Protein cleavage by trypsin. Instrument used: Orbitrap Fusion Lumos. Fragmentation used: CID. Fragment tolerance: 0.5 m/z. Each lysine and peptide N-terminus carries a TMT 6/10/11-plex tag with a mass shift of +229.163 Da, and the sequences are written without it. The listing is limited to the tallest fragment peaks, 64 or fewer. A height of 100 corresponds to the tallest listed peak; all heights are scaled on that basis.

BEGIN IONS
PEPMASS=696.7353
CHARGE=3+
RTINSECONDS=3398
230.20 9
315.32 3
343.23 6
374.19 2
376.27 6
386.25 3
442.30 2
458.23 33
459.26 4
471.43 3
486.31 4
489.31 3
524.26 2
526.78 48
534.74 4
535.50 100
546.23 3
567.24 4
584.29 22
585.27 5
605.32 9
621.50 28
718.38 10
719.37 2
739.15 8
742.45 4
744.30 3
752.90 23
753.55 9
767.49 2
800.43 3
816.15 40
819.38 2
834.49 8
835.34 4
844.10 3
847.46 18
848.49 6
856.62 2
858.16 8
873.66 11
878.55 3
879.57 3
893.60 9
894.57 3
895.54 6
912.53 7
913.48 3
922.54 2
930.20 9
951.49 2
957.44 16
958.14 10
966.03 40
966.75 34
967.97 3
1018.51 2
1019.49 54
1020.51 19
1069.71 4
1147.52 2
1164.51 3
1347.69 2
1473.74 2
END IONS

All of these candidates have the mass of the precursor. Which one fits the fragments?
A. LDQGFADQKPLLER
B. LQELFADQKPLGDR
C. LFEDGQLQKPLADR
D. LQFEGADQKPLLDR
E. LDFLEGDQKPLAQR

E - LDFLEGDQKPLAQR. A count of matched b and y ions gives 5 for A, 6 for B, 5 for C, 5 for D and 20 for E.

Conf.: 99%
Peak labels: 315.32 -> a1 | 343.23 -> b1 | 374.19 -> y3 | 458.23 -> b2 | 459.26 -> b2 13C | 471.43 -> y6^2 | 535.50 -> y7^2 | 567.24 -> y5-17 | 584.29 -> y5 | 585.27 -> y5 13C | 605.32 -> b3 | 621.50 -> y9^2 | 718.38 -> b4 | 719.37 -> b4 13C | 742.45 -> y11^2 | 752.90 -> b9^2 | 816.15 -> y12^2 | 847.46 -> b5 | 848.49 -> b5 13C | 858.16 -> b11^2 | 873.66 -> y13^2 | 893.60 -> b12^2 | 957.44 -> b13^2 | 1019.49 -> b7 | 1020.51 -> b7 13C | 1069.71 -> y7 | 1147.52 -> b8